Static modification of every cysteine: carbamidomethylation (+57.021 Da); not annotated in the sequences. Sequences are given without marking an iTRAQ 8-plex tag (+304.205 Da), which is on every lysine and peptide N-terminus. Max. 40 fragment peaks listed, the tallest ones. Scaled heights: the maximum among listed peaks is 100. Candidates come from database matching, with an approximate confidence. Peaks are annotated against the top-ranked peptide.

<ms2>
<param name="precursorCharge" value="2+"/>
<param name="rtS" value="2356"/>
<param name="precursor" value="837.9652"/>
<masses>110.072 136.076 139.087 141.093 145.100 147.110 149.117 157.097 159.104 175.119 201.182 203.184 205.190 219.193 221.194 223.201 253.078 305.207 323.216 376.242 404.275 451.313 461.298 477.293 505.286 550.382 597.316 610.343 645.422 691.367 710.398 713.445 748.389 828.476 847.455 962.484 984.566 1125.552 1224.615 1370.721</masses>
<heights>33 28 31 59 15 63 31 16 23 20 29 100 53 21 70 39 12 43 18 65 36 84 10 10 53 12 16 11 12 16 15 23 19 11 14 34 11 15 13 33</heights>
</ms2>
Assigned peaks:
- 451.313: y1
- 550.382: y2
- 713.445: y3
- 828.476: y4
- 984.566: y6
- 376.242: b1
- 505.286: b2
- 691.367: b3
- 748.389: b4
- 847.455: b5
- 962.484: b6
- 1125.552: b7
- 1224.615: b8
- 477.293: a2
- 136.076: immonium Y
Interpretation: AEWGVDYVK
Estimated probability: 99%
Chemical formula: C64[13C]14H119N17[15N]2O21; Calculated monoisotopic mass: 1673.9238 Da; Precursor mass error: -4.8 ppm; Cleavages seen: 8 of 8; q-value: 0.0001; Peptide ends: one end was not made by the enzyme; Stretches of unproven order: none

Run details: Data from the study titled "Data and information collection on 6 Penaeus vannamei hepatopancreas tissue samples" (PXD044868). The sample material stems from Penaeus vannamei. The sample: material: hepatopancreas; treatment: white spot syndrome virus infection; time: 12 h post infection. For digestion, trypsin was used. Acquisition instrument: Q Exactive HF.